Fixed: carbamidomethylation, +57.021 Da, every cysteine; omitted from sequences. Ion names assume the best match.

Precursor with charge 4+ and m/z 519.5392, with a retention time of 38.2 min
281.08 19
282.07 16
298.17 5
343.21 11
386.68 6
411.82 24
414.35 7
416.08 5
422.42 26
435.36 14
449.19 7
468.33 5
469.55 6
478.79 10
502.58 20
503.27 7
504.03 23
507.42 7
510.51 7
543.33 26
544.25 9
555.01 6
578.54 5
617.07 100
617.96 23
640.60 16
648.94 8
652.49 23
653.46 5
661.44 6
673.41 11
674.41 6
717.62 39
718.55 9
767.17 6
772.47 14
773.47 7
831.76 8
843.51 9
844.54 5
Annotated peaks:
343.21 y3
411.82 y11³⁺
414.35 y4
422.42 b9²⁺
435.36 y8²⁺ or y12³⁺
478.79 b14³⁺
504.03 y9²⁺
543.33 y5
544.25 y5 isotope
617.07 y11²⁺
640.60 y18³⁺
652.49 y12²⁺
673.41 b7
674.41 b7 isotope
717.62 b14²⁺
767.17 b15²⁺
772.47 b8
773.47 b8 isotope
843.51 b9
844.54 b9 isotope
Suggested sequence: GVMKVSAVAPEHQVVEAPAR (firm, 99%)
PTMs: none
Precursor error: +13.6 ppm
Intensity explained: 68%
Backbone bonds with an ion: 9 of 19
Precursor neutral mass: 2074.128 Da

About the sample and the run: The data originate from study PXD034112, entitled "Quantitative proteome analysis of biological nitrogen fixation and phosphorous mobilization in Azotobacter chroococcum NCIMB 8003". Cells washed in phosphate buffer, sonicated, proteins precipitated with 2D Clean-Up kit, resuspended in urea buffer; label-free LC-MS/MS on Orbitrap Fusion. The sample: organism: Azotobacter chroococcum; strain: NCIMB 8003; material: cells. Digestion of the proteins employed trypsin. Peptides were fragmented with CID and the spectra were recorded on Orbitrap Fusion. Fragment masses are of low resolution, good to about 0.5 m/z.